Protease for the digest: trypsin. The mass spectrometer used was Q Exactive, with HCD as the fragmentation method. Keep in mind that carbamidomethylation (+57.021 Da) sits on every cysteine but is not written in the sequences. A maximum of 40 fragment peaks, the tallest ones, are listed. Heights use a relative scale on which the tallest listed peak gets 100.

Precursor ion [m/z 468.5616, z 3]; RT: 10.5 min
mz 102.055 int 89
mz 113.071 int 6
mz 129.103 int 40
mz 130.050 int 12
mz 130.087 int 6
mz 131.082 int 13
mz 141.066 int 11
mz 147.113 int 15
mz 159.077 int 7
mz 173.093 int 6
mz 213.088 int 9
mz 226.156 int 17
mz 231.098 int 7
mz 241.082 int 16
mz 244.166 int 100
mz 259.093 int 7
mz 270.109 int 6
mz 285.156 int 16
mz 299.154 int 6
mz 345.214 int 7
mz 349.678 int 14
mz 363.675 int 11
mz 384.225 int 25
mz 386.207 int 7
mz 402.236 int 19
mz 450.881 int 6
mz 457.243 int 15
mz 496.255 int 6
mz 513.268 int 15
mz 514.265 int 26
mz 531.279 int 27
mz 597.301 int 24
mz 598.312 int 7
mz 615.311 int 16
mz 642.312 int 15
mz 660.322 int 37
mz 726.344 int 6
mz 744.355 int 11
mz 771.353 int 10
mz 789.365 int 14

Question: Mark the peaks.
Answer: 147.113 [y1]; 244.166 [y2]; 345.214 [y3]; 402.236 [y4]; 531.279 [y5]; 660.322 [y6]; 789.365 [y7]; 386.207 [b4]; 457.243 [b5]; 514.265 [b6]; 615.311 [b7]; 744.355 [b8]; 129.103 [y1-H2O]; 130.087 [y1-NH3]; 226.156 [y2-H2O]; 384.225 [y4-H2O]; 513.268 [y5-H2O]; 642.312 [y6-H2O]; 771.353 [y7-H2O]; 496.255 [b6-H2O]; 597.301 [b7-H2O]; 299.154 [b7-H2O++]; 726.344 [b8-H2O]; 363.675 [b8-H2O++]; 131.082 [internal-GT-CO]; 141.066 [internal-GT-H2O]; 159.077 [internal-GT]; 213.088 [internal-TE-H2O]; 231.098 [internal-TE]; 241.082 [internal-EE-H2O]; 259.093 [internal-EE]; 102.055 [imm(E)]

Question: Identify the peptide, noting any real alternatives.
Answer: KAEGAGTEEEGTPK (confident)

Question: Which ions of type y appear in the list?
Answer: y1, y2, y3, y4, y5, y6 and y7.

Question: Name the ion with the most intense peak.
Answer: The signal at m/z 244.166 corresponds to y2, namely the last 2 residues (PK), charge 1+.

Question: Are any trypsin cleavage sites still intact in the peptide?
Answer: 1 in total, after K1.